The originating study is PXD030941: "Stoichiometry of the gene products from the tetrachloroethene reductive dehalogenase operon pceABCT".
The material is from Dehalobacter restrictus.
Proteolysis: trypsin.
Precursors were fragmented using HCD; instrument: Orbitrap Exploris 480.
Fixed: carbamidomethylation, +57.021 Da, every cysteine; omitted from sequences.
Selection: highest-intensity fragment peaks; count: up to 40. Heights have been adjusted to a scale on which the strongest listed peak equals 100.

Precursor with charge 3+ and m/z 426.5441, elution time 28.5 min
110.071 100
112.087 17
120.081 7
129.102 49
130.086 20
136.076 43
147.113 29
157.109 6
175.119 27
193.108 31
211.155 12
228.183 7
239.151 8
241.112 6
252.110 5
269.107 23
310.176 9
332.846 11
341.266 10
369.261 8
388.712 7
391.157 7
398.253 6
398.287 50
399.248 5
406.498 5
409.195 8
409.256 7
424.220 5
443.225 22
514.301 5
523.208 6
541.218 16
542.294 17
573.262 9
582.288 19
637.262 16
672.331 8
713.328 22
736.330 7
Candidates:
1) KGQEVVDM(ox)NNK (prob. 0.90)
Calculated monoisotopic mass: 1276.6082 Da
From protein: Pyruvate:ferredoxin oxidoreductase (nifJ, A0A857DFJ8)
Residues: 591-601
Precursor neutral mass: 1276.610 Da
Order taken from the database: K1-E4, D7-N10
Assigned peaks:
110.071 100 n/a
112.087 17 n/a
120.081 7 n/a
129.102 49 y1-H2O
130.086 20 y1-NH3
136.076 43 n/a
147.113 29 y1
157.109 6 n/a
175.119 27 n/a
193.108 31 n/a
211.155 12 n/a
228.183 7 n/a
239.151 8 n/a
241.112 6 n/a
252.110 5 n/a
269.107 23 n/a
310.176 9 n/a
332.846 11 n/a
341.266 10 n/a
369.261 8 n/a
388.712 7 n/a
391.157 7 n/a
398.253 6 n/a
398.287 50 n/a
399.248 5 n/a
406.498 5 n/a
409.195 8 y7-H2O++
409.256 7 n/a
424.220 5 n/a
443.225 22 b4
514.301 5 a5
523.208 6 n/a
541.218 16 n/a
542.294 17 b5
573.262 9 y5-CH4SO
582.288 19 n/a
637.262 16 y5
672.331 8 y6-CH4SO
713.328 22 n/a
736.330 7 y6
Looks chimeric with: HMGTNYK (2+), giving 269.107 (b2), 310.176 (y2), 424.220 (y3), 541.218 (b5), 582.288 (y5), 713.328 (y6)